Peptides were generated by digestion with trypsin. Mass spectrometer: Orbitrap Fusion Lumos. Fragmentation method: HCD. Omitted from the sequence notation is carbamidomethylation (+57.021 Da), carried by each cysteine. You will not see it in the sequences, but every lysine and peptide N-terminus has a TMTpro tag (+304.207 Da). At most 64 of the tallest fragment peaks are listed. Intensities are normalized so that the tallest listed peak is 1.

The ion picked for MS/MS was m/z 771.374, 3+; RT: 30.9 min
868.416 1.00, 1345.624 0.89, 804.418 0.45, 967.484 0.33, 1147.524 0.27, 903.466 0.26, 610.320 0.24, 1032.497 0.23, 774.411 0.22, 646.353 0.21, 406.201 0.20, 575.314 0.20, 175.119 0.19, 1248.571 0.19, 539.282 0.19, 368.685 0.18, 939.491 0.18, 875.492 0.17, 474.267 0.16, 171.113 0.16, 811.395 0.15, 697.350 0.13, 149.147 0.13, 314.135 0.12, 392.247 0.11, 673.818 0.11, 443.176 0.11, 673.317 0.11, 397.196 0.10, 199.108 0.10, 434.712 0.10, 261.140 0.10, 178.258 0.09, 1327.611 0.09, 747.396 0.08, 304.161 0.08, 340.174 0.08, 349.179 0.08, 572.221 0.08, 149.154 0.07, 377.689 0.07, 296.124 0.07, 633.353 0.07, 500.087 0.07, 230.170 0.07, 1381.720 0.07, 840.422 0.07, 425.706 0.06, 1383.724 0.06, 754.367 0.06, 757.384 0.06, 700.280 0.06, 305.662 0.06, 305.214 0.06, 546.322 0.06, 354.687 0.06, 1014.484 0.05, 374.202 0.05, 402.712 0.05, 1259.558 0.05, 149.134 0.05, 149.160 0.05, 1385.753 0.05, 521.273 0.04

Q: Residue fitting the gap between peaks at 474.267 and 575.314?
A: The interval measures 101.047 and matches threonine (T), residue mass 101.048.

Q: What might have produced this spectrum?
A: SM[Oxidation]ASGGGVPTDEEQATGLER
ID confidence: 99%
Alternative assignments: -

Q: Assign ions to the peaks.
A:
* 171.113 = GL internal
* 175.119 = y1
* 199.108 = PT internal
* 296.124 = PTD-H2O internal
* 304.161 = y2
* 305.214 = whole tag
* 314.135 = PTD internal
* 392.247 = b1
* 443.176 = PTDE internal
* 474.267 = y4
* 521.273 = b2-H2O
* 539.282 = b2
* 546.322 = b3-CH4SO
* 572.221 = PTDEE internal
* 575.314 = y5
* 610.320 = b3
* 633.353 = b4-CH4SO
* 646.353 = y6
* 673.317 = y12²⁺
* 673.818 = y12²⁺ 13C
* 697.350 = b4
* 700.280 = PTDEEQ internal
* 747.396 = b6-CH4SO
* 754.367 = b5
* 757.384 = y7-NH3
* 774.411 = y7
* 804.418 = b7-CH4SO
* 811.395 = b6
* 840.422 = a7
* 868.416 = b7
* 939.491 = a8
* 967.484 = b8
* 1014.484 = y9-H2O
* 1032.497 = y9
* 1147.524 = y10
* 1248.571 = y11
* 1327.611 = y12-H2O
* 1345.624 = y12

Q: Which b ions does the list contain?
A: b1, b2, b3, b4, b5, b6, b7 and b8.

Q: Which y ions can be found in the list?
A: y1, y2, y4, y5, y6, y7, y9, y10, y11 and y12.

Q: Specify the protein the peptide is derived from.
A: Cytochrome c oxidase subunit 5B, mitochondrial (Cox5b, P19536), residues 29 to 48 (other genes whose proteins hold it: 1).

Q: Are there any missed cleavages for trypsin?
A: None were missed.